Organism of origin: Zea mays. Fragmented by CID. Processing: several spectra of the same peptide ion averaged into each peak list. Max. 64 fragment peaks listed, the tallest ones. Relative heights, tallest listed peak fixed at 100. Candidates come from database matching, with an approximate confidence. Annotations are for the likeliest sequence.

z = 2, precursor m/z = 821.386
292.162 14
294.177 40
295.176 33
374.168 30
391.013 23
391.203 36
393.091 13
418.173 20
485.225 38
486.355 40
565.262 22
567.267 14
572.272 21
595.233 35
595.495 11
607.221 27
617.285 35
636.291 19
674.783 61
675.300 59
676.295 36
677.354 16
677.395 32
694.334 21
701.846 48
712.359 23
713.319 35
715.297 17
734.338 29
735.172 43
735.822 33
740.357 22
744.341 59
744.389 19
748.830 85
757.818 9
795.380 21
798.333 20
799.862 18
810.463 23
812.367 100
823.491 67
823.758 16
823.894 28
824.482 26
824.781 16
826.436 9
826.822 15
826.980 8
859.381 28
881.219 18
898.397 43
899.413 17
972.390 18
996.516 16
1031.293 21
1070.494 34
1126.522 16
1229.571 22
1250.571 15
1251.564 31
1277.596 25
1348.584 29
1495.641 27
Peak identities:
m/z 294.177: y2
m/z 374.168: b3-NH3
m/z 391.203: b3
m/z 485.225: b9 2+
m/z 572.272: y4
m/z 617.285: b11 2+
m/z 674.783: b12 2+
m/z 694.334: b6-H2O
m/z 712.359: b6
m/z 744.341: y6
m/z 812.367: prec-H2O 2+
m/z 859.381: y7
m/z 898.397: b8
m/z 899.413: b8 M+1
m/z 1070.494: b10
m/z 1251.564: y11
m/z 1348.584: b12
m/z 1495.641: b13
Sequences that fit:
  AYRPSHADATYDFK (99%)
Modified residues: none; Theoretical neutral mass: 1640.7583 Da; Bonds covered: 9 of 13